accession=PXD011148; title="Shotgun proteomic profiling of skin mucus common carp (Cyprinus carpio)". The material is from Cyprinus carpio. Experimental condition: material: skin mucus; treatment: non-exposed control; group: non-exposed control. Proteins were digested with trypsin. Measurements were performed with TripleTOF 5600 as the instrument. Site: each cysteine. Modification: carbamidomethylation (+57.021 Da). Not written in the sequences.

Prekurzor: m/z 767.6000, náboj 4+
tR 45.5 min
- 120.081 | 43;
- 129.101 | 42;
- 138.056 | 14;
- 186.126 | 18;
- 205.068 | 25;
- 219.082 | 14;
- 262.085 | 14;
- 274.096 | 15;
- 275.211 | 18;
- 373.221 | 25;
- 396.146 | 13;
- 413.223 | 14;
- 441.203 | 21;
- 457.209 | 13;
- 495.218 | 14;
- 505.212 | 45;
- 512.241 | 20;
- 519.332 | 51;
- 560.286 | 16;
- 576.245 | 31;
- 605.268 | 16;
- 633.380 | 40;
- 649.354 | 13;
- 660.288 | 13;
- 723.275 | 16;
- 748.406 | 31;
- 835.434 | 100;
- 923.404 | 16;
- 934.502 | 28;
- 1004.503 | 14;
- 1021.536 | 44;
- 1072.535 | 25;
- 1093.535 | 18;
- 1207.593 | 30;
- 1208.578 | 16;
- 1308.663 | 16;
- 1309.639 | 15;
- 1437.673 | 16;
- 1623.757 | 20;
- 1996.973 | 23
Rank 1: M(ox)GSNVAM(ox)NSFSTGKWETGESVSDNPFKK 99%
Modifications: oxidation on M1 and oxidation on M7 | Elemental formula: C130H199N35O47S2 | Mass error: +0.3 ppm | Matched intensity: 68% | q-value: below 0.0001 | Residues whose order the peaks leave open: M1-G2, S3-V5, N8-S9, S11-K14, G18-E19, P25-F26
Fragment matches:
- 120.081 | 43 <immonium F>;
- 129.101 | 42 <?>;
- 138.056 | 14 <?>;
- 186.126 | 18 <GK internal>;
- 205.068 | 25 <b2+>;
- 219.082 | 14 <AM(ox) internal>;
- 262.085 | 14 <M(ox)N internal>;
- 274.096 | 15 <?>;
- 275.211 | 18 <y2+>;
- 373.221 | 25 <?>;
- 396.146 | 13 <?>;
- 413.223 | 14 <?>;
- 441.203 | 21 <?>;
- 457.209 | 13 <?>;
- 495.218 | 14 <?>;
- 505.212 | 45 <b5+>;
- 512.241 | 20 <?>;
- 519.332 | 51 <y4+>;
- 560.286 | 16 <?>;
- 576.245 | 31 <b6+>;
- 605.268 | 16 <?>;
- 633.380 | 40 <y5+>;
- 649.354 | 13 <?>;
- 660.288 | 13 <?>;
- 723.275 | 16 <b7+>;
- 748.406 | 31 <y6+>;
- 835.434 | 100 <y7+>;
- 923.404 | 16 <?>;
- 934.502 | 28 <y8+>;
- 1004.503 | 14 <y9-NH3+>;
- 1021.536 | 44 <y9+>;
- 1072.535 | 25 <y19++>;
- 1093.535 | 18 <?>;
- 1207.593 | 30 <y11+>;
- 1208.578 | 16 <?>;
- 1308.663 | 16 <y12+>;
- 1309.639 | 15 <?>;
- 1437.673 | 16 <y13+>;
- 1623.757 | 20 <y14+>;
- 1996.973 | 23 <y18+>